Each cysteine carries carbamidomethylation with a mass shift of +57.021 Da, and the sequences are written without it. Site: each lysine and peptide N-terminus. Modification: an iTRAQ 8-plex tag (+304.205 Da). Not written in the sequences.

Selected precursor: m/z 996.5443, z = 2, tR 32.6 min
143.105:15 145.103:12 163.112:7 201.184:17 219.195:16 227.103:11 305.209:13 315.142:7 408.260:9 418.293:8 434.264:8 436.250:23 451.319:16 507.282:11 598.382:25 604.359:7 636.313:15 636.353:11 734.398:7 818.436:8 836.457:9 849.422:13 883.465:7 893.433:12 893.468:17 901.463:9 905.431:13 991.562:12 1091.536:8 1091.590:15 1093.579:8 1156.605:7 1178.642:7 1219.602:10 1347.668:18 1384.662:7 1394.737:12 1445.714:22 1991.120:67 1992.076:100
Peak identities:
m/z 305.209: tag ion
m/z 408.260: a1
m/z 436.250: b1
m/z 451.319: y1
m/z 507.282: b2
m/z 598.382: y2
m/z 734.398: y11-H2O(2+)
m/z 818.436: b5-H2O
m/z 836.457: b5
m/z 883.465: y5-H2O
m/z 893.468: b6
m/z 1091.590: b8
m/z 1178.642: b9
m/z 1394.737: b11
m/z 1992.076: prec
Peptide call: MAESLGVVSTDFK (0.99)
Mods: only the fixed ones
Elemental formula: C74[13C]14H146N20[15N]2O27S
Mass error: -5.9 ppm
Intensity explained: 45%
Bond coverage: 8 of 12
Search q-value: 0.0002
Measured neutral mass: 1991.074 Da
Order not fixed by the main ion series: E3-L5, T10-D11

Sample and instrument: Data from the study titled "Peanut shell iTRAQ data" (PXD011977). The sample material stems from Arachis hypogaea. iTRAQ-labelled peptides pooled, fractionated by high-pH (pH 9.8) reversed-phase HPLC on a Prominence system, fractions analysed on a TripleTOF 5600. The sample: run type: fraction series; material: shell; extract: high-pH reversed-phase peptide fraction; itraq channels: mixed treatment conditions. The digesting enzyme was trypsin. The data come from TripleTOF 5600.